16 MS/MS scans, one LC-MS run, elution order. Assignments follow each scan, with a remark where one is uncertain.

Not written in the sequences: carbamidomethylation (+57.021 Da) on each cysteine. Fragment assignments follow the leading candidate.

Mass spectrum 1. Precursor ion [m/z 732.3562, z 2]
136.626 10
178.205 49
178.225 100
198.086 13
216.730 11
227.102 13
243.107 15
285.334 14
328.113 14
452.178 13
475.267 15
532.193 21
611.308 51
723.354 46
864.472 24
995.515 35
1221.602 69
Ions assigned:
227.10 → int PE
243.11 → b2
452.18 → b4-NH3
475.27 → y4
611.31 → y9++
723.35 → prec-H2O++
864.47 → y6
995.52 → y7
1221.60 → y9
Peptide call: QNPEMFK[GG]QTAR
P(correct): 0.90

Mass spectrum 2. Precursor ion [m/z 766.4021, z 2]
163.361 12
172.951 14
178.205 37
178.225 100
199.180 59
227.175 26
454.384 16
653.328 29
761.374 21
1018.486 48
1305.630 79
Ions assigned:
199.18 → a2
227.18 → b2
653.33 → y10++
761.37 → y5
1018.49 → y7
1305.63 → y10
Peptide call: IISSIEQK[GG]EENK
P(correct): 0.80
Next best: IISSIEQKEENK[GG] (0.05)
Same sequence; the site is what is uncertain.

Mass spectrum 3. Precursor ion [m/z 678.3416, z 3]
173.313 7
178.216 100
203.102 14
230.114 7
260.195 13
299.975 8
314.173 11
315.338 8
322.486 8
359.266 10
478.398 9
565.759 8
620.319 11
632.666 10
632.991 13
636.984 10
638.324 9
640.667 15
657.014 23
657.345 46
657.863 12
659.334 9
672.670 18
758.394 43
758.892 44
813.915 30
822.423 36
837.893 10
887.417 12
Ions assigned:
260.20 → y2
359.27 → y3
657.01 → prec-CH4SO+++
657.35 → prec-CH4SO+++ isotope
657.86 → y11++
672.67 → prec-NH3+++
758.39 → y13++
758.89 → y13++ isotope
813.92 → y14-NH3++
822.42 → y14++
887.42 → b14++
Peptide call: M[Oxidation]K[GG]QSNNEANLREEVLK
P(correct): 0.90

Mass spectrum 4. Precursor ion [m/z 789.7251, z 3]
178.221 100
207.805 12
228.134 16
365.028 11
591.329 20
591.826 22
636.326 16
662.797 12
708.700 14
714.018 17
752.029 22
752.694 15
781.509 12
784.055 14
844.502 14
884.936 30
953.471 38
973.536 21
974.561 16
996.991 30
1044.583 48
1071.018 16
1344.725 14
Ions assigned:
228.13 → b2
591.33 → y9++
591.83 → y9++ isotope
714.02 → y17+++
752.03 → y18+++
784.06 → prec-NH3+++
844.50 → y6
884.94 → y14++
953.47 → y15++
973.54 → y7
996.99 → y16++
1044.58 → y8
1344.73 → y10
Peptide call: LNFSHGTHEYHAETIK[GG]NVR
P(correct): 0.99

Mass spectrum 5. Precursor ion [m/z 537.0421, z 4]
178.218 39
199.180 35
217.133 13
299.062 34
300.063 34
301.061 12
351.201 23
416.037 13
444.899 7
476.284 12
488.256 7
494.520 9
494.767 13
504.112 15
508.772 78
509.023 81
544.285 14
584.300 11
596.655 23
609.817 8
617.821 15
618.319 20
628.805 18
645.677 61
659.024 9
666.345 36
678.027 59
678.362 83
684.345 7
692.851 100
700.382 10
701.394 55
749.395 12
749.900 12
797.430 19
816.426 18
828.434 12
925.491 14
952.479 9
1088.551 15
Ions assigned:
351.20 → y5++
476.28 → y3
508.77 → y16++++
509.02 → y16++++ isotope
596.66 → y14+++
609.82 → y9-NH3++
618.32 → y9++
645.68 → y15+++
678.03 → y16+++
678.36 → y16+++ isotope
701.39 → y5
816.43 → y6
Peptide call: IPFIRPADQYKDPQSK[GG]K
P(correct): 0.70
Next best: IPFIRPADQYKDPQSKK[GG] (0.20)
Same sequence; the site is what is uncertain.

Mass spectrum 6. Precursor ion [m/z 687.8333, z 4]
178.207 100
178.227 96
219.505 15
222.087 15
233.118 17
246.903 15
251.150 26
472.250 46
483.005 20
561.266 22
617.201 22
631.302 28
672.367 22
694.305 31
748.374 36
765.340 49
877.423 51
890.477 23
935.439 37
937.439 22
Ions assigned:
251.15 → b2
631.30 → b5-H2O
694.31 → y5
765.34 → y6
890.48 → b7
935.44 → y8
Peptide call: IHFHNLQGEK[GG]FYNAGLAYCHSK
P(correct): 0.60

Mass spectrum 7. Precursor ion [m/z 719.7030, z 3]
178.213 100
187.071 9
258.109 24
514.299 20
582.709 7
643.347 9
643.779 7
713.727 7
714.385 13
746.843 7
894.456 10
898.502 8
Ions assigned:
187.07 → b2
258.11 → b3
514.30 → y4
643.35 → y5
714.39 → y6
Peptide call: ADAIFQEGIQQK[GG]AEPLER
P(correct): 0.90

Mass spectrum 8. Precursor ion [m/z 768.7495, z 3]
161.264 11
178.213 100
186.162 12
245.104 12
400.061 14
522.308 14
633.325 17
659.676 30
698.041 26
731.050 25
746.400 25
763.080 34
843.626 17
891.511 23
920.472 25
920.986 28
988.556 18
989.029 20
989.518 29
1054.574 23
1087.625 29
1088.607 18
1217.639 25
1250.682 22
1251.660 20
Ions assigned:
522.31 → b5
633.33 → y5
746.40 → y6
763.08 → prec-NH3+++
891.51 → b8
988.56 → y7
989.03 → y15++
1054.57 → b9
1087.63 → y8
1217.64 → b10
1250.68 → y9
Peptide call: LTLHGLQQYYVK[GG]LKDNEK
P(correct): 0.95

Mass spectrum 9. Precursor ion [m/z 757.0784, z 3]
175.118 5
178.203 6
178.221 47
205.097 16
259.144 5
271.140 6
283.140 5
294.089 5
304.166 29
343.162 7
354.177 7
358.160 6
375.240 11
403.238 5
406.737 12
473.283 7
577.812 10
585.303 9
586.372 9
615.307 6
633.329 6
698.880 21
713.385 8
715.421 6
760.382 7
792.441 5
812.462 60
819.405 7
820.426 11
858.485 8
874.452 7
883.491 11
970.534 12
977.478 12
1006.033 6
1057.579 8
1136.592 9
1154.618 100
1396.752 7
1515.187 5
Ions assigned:
175.12 → y1
205.10 → b2
304.17 → b3
343.16 → int PSSA
358.16 → int LDE
375.24 → a4
403.24 → b4
406.74 → y7++
473.28 → y4
577.81 → y11++
586.37 → y5
698.88 → y12++
715.42 → y6
760.38 → b7
812.46 → y7
883.49 → y8
970.53 → y9
1057.58 → y10
1136.59 → y11-H2O
1154.62 → y11
1396.75 → y12
Peptide call: FGVVLDEIK[GG]PSSAPELQAVR
P(correct): 0.99

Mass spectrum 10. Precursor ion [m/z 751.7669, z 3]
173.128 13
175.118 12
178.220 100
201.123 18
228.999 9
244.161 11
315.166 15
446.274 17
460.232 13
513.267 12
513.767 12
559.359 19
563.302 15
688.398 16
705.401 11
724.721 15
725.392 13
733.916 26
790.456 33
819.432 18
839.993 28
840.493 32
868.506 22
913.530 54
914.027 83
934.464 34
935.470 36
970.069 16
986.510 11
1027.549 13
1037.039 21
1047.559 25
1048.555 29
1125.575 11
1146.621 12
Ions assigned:
173.13 → a2
175.12 → y1
201.12 → b2
315.17 → b3
705.40 → y11++
725.39 → y12-NH3++
733.92 → y12++
790.46 → y13++
839.99 → y14++
840.49 → y14++ isotope
868.51 → y7
913.53 → y15++
914.03 → y15++ isotope
970.07 → y16++
Peptide call: LSNIFVIGK[GG]GNKPWISLPR
P(correct): 0.55
Next best: LSNIFVIGKGNK[GG]PWISLPR (0.45)
Same sequence; the site is what is uncertain.

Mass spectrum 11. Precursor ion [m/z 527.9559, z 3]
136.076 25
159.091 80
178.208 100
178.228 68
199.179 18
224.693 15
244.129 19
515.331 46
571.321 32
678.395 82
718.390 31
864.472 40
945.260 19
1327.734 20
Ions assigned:
136.08 → imm(Y)
159.09 → imm(W)
515.33 → y4
571.32 → b5
678.40 → y5
718.39 → b6
864.47 → y6
Peptide call: K[GG]GTAVFWYNLLR
P(correct): 0.90

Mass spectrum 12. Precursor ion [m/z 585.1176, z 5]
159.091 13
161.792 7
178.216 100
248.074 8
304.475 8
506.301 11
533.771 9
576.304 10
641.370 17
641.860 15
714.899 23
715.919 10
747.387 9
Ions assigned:
159.09 → imm(W)
533.77 → b8++
576.30 → y10-NH3++
641.37 → y11++
714.90 → y12++
747.39 → b11++
Peptide call: CQLK[GG]HTIALWQFLSAHKSEQLLR
P(correct): 0.60

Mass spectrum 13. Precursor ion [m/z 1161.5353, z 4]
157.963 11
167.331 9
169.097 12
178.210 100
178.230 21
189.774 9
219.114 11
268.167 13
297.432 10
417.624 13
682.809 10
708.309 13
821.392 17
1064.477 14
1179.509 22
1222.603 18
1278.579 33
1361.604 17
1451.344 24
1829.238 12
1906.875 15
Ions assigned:
268.17 → int PAV
708.31 → y5
821.39 → y6
1064.48 → y8
1179.51 → y9
1278.58 → y10
1906.88 → y16
Peptide call: YMPAVTSTPTVNQHETSTSK[GG]SVFEPEDSSIVDNELWSEMR
P(correct): 0.60

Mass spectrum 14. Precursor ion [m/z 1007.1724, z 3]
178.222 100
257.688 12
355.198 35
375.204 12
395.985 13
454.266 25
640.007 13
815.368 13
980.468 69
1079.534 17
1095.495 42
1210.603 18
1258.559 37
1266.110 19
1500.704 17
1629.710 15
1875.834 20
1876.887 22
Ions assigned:
355.20 → b4-H2O
375.20 → int VQF
454.27 → b5-H2O
815.37 → y12++
980.47 → y8
1095.50 → y9
1210.60 → y19++
1258.56 → y10
1266.11 → y20-NH3++
1500.70 → y11
1629.71 → y12
Peptide call: SALTVQFVQGIFVEK[GG]YDPTIEDSYR
P(correct): 0.90

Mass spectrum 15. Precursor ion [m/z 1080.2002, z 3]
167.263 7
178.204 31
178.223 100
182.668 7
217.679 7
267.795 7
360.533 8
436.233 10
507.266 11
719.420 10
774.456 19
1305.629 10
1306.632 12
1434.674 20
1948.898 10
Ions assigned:
436.23 → y4
507.27 → y5
719.42 → y7
774.46 → b6
1305.63 → y12
1306.63 → y12 isotope
1434.67 → y13
Peptide call: K[GG]ITAFVPNDGCLNFIEENDEVLVAGFGR
P(correct): 0.60

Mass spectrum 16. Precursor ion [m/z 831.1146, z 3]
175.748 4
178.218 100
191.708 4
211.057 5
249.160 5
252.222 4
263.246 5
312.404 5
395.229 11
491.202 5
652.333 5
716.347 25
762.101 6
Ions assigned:
395.23 → b4
652.33 → b7
716.35 → y6
Peptide call: [Gln->pyro-Glu]-QVALADAILINK[GG]TDLVPEEDVK
P(correct): 0.60

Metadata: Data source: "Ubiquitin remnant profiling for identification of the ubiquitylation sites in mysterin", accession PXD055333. Sample source (organism): Homo sapiens. Experimental condition: strain: HEK293T; material: cells; genotype: mysterin wild type overexpression; extract: K-ε-GG ubiquitin remnant peptide enrichment. Proteolysis: trypsin. Fragment spectra were generated by HCD and measured on Orbitrap Fusion Lumos.